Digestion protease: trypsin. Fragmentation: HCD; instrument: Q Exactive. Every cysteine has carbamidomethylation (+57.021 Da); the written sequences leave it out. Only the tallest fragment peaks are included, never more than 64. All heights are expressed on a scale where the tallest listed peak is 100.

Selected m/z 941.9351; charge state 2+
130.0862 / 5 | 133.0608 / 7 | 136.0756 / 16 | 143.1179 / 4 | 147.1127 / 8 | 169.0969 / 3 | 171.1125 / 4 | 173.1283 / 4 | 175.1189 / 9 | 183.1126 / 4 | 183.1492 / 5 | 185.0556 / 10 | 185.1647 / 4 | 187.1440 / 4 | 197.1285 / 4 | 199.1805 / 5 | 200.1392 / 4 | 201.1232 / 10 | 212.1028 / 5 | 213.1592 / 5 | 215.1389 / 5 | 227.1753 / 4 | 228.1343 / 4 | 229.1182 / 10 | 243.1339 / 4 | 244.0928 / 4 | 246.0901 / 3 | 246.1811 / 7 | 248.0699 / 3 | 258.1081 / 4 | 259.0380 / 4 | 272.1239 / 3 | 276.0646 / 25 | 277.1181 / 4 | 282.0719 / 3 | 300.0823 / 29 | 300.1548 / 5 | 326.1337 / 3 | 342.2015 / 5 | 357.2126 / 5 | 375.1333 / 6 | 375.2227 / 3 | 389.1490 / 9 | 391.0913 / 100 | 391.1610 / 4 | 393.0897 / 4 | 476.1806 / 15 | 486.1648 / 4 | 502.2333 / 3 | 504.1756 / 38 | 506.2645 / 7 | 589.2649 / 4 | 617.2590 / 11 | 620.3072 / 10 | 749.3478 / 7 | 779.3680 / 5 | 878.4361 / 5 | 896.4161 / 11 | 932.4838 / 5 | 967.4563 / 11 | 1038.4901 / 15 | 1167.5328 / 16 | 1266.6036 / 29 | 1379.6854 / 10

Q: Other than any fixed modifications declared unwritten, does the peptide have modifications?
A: No.

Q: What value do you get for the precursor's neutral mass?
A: The calculation (m/z − 1.00728) × 2 returns 1881.856 Da.

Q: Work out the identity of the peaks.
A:
y1 147.1127
y2 246.1811
y3 375.2227
y4 506.2645
y5 620.3072
y6 749.3478
y7 896.4161
y8 967.4563
y9 1038.4901
y10 1167.5328
y11 1266.6036
y12 1379.6854
b2 276.0646
b3 391.0913
b4 504.1756
b5 617.2590
y1-NH3 130.0862
y3-H2O 357.2126
b4-H2O 486.1648
a2 248.0699
a4 476.1806
a5 589.2649
internal IV-CO 185.1647
internal LI-CO 199.1805
internal DL-CO 201.1232
internal IV 213.1592
internal LI 227.1753
internal DL 229.1182
internal EN 244.0928
internal NM 246.0901
internal EAA 272.1239
internal FE 277.1181
internal VEA 300.1548
internal DLI 342.2015
internal ENM 375.1333
internal CDL 389.1490
internal FEN 391.1610
internal CDLI 502.2333

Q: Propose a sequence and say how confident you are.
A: DCDLIVEAAFENMEVK
ID confidence: firm

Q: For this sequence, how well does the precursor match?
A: Referenced to the computed m/z of 941.9317, the error is +3.6 ppm.

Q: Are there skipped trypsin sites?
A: The peptide contains none.

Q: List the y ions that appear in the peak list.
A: y1, y2, y3, y4, y5, y6, y7, y8, y9, y10, y11 and y12.

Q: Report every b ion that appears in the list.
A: b2, b3, b4 and b5.